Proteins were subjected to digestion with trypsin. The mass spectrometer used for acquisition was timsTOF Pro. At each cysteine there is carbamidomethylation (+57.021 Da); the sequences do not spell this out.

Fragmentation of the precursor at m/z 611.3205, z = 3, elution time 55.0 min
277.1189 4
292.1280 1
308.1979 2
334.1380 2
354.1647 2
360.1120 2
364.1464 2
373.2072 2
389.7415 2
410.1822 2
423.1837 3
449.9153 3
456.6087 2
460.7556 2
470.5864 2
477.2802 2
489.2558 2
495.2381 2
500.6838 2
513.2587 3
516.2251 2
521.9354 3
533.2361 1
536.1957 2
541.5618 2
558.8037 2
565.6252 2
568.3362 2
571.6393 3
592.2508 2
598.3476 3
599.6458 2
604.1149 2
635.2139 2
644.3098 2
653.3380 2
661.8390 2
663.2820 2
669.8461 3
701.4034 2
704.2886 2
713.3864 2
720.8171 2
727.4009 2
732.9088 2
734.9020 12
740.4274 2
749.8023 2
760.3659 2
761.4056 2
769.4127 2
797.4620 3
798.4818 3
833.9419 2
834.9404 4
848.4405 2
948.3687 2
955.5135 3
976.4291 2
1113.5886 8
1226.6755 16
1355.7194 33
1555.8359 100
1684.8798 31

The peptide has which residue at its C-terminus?
R, that is, arginine.

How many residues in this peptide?
15 residues long.

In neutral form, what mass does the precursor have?
A neutral mass of 1830.940 Da follows from (m/z − 1.00728) × 3.

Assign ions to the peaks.
277.1189 = b_2, 364.1464 = b_3, 477.2802 = y_8^2+, 513.2587 = internal-CRPV, 669.8461 = y_11-17^2+, 734.9020 = y_12^2+, 769.4127 = y_13-18^2+, 797.4620 = y_7, 833.9419 = y_14-18^2+, 1113.5886 = y_9, 1226.6755 = y_10, 1355.7194 = y_11, 1555.8359 = y_13, 1684.8798 = y_14

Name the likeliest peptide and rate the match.
FESLELCRPVLQQGR (99%)

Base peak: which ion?
Ion: y_13. m/z: 1555.8359. Corresponds to the last 13 residues (SLELCRPVLQQGR), charge 1+.

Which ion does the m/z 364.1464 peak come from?
The annotation at m/z 364.1464 is b_3, which stands for the first 3 residues (FES), charge 1+.